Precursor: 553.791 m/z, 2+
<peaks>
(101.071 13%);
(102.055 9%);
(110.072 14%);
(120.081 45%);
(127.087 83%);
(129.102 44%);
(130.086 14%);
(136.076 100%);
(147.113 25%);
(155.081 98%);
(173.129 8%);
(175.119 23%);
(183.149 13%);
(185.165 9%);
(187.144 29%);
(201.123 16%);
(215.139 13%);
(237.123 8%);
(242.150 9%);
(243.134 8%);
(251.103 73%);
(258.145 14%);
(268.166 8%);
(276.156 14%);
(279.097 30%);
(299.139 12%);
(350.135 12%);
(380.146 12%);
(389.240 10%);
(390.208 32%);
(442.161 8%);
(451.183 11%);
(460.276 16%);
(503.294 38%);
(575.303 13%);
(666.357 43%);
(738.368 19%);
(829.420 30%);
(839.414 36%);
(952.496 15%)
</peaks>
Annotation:
- y1, 147.11
- y2, 276.16
- y3, 389.24
- y4, 460.28
- y5, 575.30
- y6, 738.37
- y7, 839.41
- y8, 952.50
- b2, 155.08
- b3, 268.17
- y1-H2O, 129.10
- y1-NH3, 130.09
- y2-H2O, 258.15
- a2, 127.09
- int LT-CO, 187.14
- int LT, 215.14
- int LE, 243.13
- int YD-CO, 251.10
- int YD, 279.10
- int YDA, 350.14
- int TYD, 380.15
- int TYDA, 451.18
- imm. E, 102.06
- imm. Y, 136.08
Candidate: GPLTYDALEK
Chance of being right: 99%
Formula: C50H79N11O17; Explained intensity: 69%; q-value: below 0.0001; Source protein: CENP-meta, isoform D (cmet, M9PD87); Organism: Drosophila melanogaster; Order not shown by the fragments: G1-P2

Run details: Sample species: Drosophila melanogaster. The protease used was trypsin. Acquisition details: instrument Q Exactive, fragmentation HCD.